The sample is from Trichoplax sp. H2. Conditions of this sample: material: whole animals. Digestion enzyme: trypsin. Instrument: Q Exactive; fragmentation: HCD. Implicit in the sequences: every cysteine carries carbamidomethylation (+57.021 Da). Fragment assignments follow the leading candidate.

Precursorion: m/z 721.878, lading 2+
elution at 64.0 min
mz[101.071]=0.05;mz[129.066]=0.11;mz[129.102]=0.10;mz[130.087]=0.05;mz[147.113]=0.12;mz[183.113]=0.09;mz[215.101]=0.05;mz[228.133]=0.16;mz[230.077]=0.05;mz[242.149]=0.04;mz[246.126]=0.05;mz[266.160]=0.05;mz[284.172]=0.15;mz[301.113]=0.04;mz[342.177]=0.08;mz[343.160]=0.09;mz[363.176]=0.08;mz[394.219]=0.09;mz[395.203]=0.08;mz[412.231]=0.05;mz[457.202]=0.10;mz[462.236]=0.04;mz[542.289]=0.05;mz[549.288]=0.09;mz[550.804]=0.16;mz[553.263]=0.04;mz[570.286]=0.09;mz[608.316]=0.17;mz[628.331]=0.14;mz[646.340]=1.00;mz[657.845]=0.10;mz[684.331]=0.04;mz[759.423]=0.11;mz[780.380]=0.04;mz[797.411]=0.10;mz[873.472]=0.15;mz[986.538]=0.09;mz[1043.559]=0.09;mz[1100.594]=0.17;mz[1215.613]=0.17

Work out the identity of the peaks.
y(5) 646.340, y(11)²⁺ 608.316, y(11) 1215.613, y(10) 1100.594, b(3) 228.133, y(10)²⁺ 550.804, y(7) 873.472, y(2) 284.172, y(1) 147.113, y(6) 759.423, b(2) 129.066, y(1)-H2O 129.102, y(12)²⁺ 657.845, b(9) 797.411, b(6) 457.202, y(4) 549.288, y(3)-H2O 394.219, b(4) 343.160, y(9) 1043.559, y(8) 986.538, b(7) 570.286, internal-PHQ 363.176, y(3)-NH3 395.203, internal-GGLN 342.177, internal-DGG 230.077, y(10)-NH3²⁺ 542.289, y(2)-H2O 266.160, internal-VD 215.101, y(1)-NH3 130.087, y(3) 412.231, a(2) 101.071, b(9)-NH3 780.380, b(8) 684.331

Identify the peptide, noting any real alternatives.
GAVDGGLNIPHQHK
Posterior probability: 99%

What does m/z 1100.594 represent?
At m/z 1100.594: y(10), corresponding to the last 10 residues (GGLNIPHQHK), charge 1+.

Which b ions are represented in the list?
b2, b3, b4, b6, b7, b8 and b9.

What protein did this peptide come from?
Large ribosomal subunit protein uL18 (TRIADDRAFT_37180, B3RNF8, Trichoplax adhaerens), residues 165 to 178.